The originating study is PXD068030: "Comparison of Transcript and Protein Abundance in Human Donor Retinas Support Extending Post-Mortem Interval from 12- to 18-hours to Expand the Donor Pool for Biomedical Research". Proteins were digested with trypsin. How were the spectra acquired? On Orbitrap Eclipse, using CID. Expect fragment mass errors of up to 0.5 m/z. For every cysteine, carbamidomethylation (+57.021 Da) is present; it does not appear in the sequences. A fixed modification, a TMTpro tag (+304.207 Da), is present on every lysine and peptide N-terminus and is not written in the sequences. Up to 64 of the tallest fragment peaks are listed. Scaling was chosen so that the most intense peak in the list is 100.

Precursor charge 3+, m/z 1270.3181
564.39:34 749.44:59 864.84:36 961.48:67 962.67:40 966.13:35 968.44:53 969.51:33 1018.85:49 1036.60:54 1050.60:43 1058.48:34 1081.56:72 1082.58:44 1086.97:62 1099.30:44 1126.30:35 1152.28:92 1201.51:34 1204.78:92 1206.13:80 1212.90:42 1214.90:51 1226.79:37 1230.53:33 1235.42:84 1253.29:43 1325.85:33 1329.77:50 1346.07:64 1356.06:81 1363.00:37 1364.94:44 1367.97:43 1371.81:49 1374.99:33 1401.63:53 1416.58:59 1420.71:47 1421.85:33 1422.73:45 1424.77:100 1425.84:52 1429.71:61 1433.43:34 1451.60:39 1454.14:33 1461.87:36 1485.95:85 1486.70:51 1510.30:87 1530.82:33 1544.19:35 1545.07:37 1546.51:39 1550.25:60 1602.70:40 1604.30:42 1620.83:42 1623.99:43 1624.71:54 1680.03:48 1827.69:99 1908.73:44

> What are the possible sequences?
LAIFPDGTHNDTWQCQGYFTALEQFIK
Estimated confidence: 0.99
Competing matches: nothing close

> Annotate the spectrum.
1424.77 y21++, 1485.95 b23++, 1081.56 y6, 961.48 b6, 1346.07 y19++, 749.44 b4, 968.44 y5, 1018.85 y14++, 1680.03 b26++, 1082.58 y6 13C, 1620.83 y11, 1604.30 y24++, 962.67 b6 13C, 564.39 y2, 1530.82 y23++, 969.51 y5 13C

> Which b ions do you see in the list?
b4, b6, b23 and b26.

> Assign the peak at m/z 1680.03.
The peak at m/z 1680.03 is assigned to b26++, which represents the first 26 residues (LAIFPDGTHNDTWQCQGYFTALEQFI), charge 2+.